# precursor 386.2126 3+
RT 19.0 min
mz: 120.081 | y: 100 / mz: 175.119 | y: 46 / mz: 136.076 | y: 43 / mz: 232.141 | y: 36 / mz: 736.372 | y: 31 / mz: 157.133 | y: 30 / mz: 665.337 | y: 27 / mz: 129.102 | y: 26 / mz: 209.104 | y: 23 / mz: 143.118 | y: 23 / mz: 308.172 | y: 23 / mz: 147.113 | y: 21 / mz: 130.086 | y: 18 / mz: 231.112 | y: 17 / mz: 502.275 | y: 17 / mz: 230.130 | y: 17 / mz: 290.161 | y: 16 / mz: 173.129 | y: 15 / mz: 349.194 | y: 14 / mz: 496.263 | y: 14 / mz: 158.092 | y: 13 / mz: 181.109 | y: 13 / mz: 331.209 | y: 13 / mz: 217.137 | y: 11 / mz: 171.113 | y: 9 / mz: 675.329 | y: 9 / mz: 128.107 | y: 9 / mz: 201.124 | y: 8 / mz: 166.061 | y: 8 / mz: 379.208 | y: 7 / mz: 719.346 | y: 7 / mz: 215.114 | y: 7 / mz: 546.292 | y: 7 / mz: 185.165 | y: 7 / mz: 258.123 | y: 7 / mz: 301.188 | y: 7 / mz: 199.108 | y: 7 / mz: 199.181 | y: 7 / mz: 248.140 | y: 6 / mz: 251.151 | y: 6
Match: LGIHAYGNVGR (confidence 0.98)
Modifications: none
Error: +0.9 ppm
Observed mass: 1155.616 Da
Annotated peaks:
m/z 175.119: y1
m/z 136.076: imm. Y
m/z 232.141: y2
m/z 736.372: y7
m/z 665.337: y6
m/z 143.118: a2
m/z 308.172: internal GIH
m/z 502.275: y5
m/z 158.092: y1-NH3
m/z 331.209: y3
m/z 171.113: b2
m/z 379.208: internal GIHA
m/z 719.346: y7-NH3
m/z 215.114: y2-NH3

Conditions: Digestion of the proteins employed trypsin. The mass spectrometer used was Q Exactive HF, with HCD as the fragmentation method.